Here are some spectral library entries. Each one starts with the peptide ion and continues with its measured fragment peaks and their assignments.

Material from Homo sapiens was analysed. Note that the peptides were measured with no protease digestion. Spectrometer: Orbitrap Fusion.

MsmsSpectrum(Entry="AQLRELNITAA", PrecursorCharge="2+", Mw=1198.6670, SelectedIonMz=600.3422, ions=[(1199.675, 100, "precursor+"), (825.459, 64, "b7+"), (1039.591, 61, "b9+"), (1092.619, 52, "b10-H2O+"), (938.542, 45, "b8+"), (1021.582, 30, "b9-H2O+"), (1110.629, 28, "b10+"), (910.549, 21, "a8+"), (711.414, 13, "b6+"), (979.533, 13), (86.094, 10, "immonium L/I"), (1011.597, 10, "a9+"), (161.092, 10, "y2+"), (797.464, 8, "a7+"), (683.422, 7, "a6+"), (262.140, 7, "y3+"), (173.092, 7, "internal TA"), (1075.591, 7), (200.103, 6, "b2+"), (173.482, 5), (1153.537, 5), (591.335, 4, "precursor-H2O++"), (145.097, 4, "internal TA-CO"), (120.081, 4), (822.484, 4), (1064.624, 4), (1022.562, 4, "b9-NH3+"), (455.777, 4), (257.196, 4), (1199.442, 4), (995.575, 3), (469.289, 3, "b4+"), (780.435, 3), (136.076, 3), (598.332, 3, "b5+"), (626.363, 2), (963.420, 2), (1000.584, 2, "y9+"), (183.076, 2, "b2-NH3+"), (556.319, 2), (570.337, 2, "a5+"), (655.087, 2), (887.496, 2, "y8+"), (228.135, 2, "internal LN"), (754.417, 2), (908.496, 2), (541.821, 2), (591.824, 2, "precursor-NH3++"), (110.071, 2), (197.129, 2), (633.083, 2), (489.269, 2, "y5+"), (737.394, 2), (582.814, 2), (782.459, 2), (568.549, 2), (249.161, 2), (808.436, 2, "b7-NH3+"), (155.082, 2, "internal TA-H2O"), (311.172, 2), (903.021, 2), (382.209, 2), (502.782, 2), (568.493, 2)])
Chance of being right: 0.99

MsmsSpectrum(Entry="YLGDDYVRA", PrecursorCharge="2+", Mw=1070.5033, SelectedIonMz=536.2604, ions=[(1071.614, 100), (299.062, 72), (795.363, 52, "y7+"), (1071.512, 51, "precursor+"), (86.096, 42, "immonium L/I"), (136.076, 32, "immonium Y"), (846.453, 26), (503.109, 24), (519.140, 22), (249.160, 21, "a2+"), (199.181, 20), (415.038, 17), (167.055, 13), (845.437, 12), (227.176, 12), (794.440, 11), (344.977, 11), (1027.333, 11), (277.155, 10, "b2+"), (359.029, 8), (480.281, 8), (908.449, 8, "y8+"), (129.102, 8), (623.316, 6, "y5+"), (717.414, 6), (281.052, 6), (508.288, 6, "y4+"), (854.497, 6), (383.230, 5), (958.516, 5), (239.095, 5), (84.081, 5), (219.134, 5), (149.045, 4), (688.367, 4), (286.177, 4), (173.484, 3), (511.251, 3), (628.331, 3), (91.057, 3), (591.316, 3), (529.264, 3), (485.273, 3), (118.086, 3), (478.274, 3), (785.419, 2), (186.124, 2), (513.670, 2), (223.064, 2), (955.544, 2), (225.043, 2), (394.172, 2), (828.453, 2), (110.071, 2), (244.093, 2), (610.320, 2), (789.427, 2), (240.134, 2), (1053.592, 2), (738.343, 2, "y6+"), (755.430, 2), (728.356, 2), (173.129, 2), (493.241, 2)])
Chance of being right: 0.99